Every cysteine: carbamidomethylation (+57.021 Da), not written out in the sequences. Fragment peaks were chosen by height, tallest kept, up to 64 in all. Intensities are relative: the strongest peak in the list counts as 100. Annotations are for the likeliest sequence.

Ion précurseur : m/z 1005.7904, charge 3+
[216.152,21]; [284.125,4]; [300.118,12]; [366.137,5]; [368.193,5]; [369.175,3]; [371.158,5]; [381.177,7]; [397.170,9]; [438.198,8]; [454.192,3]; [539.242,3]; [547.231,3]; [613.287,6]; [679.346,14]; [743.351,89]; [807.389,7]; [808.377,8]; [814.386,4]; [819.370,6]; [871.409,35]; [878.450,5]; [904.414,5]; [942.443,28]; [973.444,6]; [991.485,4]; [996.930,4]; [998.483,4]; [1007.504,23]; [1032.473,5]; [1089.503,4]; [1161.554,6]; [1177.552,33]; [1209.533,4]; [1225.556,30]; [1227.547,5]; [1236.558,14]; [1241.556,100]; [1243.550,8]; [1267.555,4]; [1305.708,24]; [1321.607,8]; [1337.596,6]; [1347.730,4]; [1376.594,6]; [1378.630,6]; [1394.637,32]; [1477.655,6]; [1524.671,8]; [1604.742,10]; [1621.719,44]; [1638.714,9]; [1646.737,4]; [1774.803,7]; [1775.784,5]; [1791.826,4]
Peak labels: 284.125 [internal GEP] | 300.118 [internal P[+15.9949]GE] | 369.175 [internal TGPP[+15.9949]] | 397.170 [internal PP[+15.9949]GE] | 454.192 [internal P[+15.9949]GEPG] | 613.287 [y13++] | 743.351 [y7] | 814.386 [y8] | 871.409 [y9] | 878.450 [y10-CH4SO] | 904.414 [b11] | 942.443 [y10] | 1032.473 [b12] | 1089.503 [b13] | 1225.556 [y13] | 1236.558 [b14] | 1337.596 [b15] | 1394.637 [b16] | 1524.671 [y16] | 1604.742 [b18] | 1621.719 [y17]
Shortlist:
1. GAPGPP[+15.9949]GPSGP[+15.9949]QGFTGPP[+15.9949]GEPGEAGAP[+15.9949]GPM[+15.9949]GPR (confidence 10%)
2. GAP[+15.9949]GPPGPSGP[+15.9949]QGFTGPP[+15.9949]GEPGEAGAP[+15.9949]GPM[+15.9949]GPR (confidence 10%)
3. GAPGPP[+15.9949]GP[+15.9949]SGPQGFTGPP[+15.9949]GEPGEAGAP[+15.9949]GPM[+15.9949]GPR (confidence 10%)
4. GAP[+15.9949]GPPGP[+15.9949]SGPQGFTGPP[+15.9949]GEPGEAGAP[+15.9949]GPM[+15.9949]GPR (confidence 10%)
Observed mass: 3014.349 Da

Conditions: The material is from Danio rerio. Experimental condition: material: regenerating mandible tissue. enzyme=trypsin. MS used: Q Exactive HF. The software merged each recognised isotope cluster into one peak at charge 1.